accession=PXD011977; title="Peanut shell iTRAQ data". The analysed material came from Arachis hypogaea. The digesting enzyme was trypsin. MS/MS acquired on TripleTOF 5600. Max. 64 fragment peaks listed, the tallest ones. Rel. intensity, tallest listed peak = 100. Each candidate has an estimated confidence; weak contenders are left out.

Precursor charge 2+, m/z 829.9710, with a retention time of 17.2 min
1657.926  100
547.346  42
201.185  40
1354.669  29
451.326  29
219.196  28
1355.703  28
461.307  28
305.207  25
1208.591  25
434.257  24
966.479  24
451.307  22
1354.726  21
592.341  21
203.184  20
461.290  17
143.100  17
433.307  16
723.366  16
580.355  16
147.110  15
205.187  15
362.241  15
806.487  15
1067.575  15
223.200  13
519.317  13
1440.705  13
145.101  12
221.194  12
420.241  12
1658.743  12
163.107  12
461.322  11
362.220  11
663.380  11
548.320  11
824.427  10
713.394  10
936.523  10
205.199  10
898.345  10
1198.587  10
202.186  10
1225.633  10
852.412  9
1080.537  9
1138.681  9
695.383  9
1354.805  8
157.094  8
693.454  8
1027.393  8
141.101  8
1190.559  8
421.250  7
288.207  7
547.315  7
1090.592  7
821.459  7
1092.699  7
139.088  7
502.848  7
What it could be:
1) (itraq8)-GVMMENIEK(itraq8): 99%
Mods: an iTRAQ 8-plex tag on the N-terminus and an iTRAQ 8-plex tag on K9; Molecular formula: C57[13C]14H123N17[15N]2O21S2; Bonds covered: 8 of 8; Measured neutral mass: 1657.927 Da; Order not fixed by the main ion series: none
Matched peaks:
451.33  y1
461.31  b2
1208.59  b8
966.48  b6
592.34  b3
433.31  a2
580.36  y2
362.24  b1
1067.58  y6
936.52  y5
852.41  b5
693.45  y3
821.46  p-NH3 2+